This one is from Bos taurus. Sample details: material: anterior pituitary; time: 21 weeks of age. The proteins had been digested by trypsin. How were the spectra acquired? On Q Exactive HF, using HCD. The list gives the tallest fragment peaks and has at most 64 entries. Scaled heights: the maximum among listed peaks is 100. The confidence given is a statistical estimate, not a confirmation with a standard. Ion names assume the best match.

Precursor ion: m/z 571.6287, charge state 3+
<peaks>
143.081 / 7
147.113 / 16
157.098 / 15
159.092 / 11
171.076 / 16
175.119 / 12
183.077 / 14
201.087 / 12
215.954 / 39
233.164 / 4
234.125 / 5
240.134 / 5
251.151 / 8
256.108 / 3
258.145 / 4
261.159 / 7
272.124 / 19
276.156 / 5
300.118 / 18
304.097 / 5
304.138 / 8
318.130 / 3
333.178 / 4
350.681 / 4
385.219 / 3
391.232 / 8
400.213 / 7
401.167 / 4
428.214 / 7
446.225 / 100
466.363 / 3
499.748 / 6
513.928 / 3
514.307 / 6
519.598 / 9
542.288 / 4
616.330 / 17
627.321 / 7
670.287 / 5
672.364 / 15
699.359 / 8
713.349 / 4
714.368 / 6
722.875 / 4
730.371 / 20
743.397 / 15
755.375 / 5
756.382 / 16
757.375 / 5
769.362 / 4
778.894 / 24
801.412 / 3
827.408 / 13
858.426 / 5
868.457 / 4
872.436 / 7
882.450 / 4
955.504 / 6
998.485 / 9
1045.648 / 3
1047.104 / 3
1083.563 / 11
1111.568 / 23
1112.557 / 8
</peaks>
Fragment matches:
175.119 → y1
778.894 → y12^2
519.598 → y12^3
385.219 → b3
400.213 → b6^2
998.485 → b8
499.748 → b8^2
713.349 → b11^2
Best candidate: RLDREEQAYYTLR [fairly high]
Share of listed intensity explained: 11%
Bond coverage: 6 of 12
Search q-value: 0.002
Source protein: Cadherin 7 (CDH7, E1BF53)
Order taken from the database: L2-D3, R4-E6, Q7-A8, Y9-T11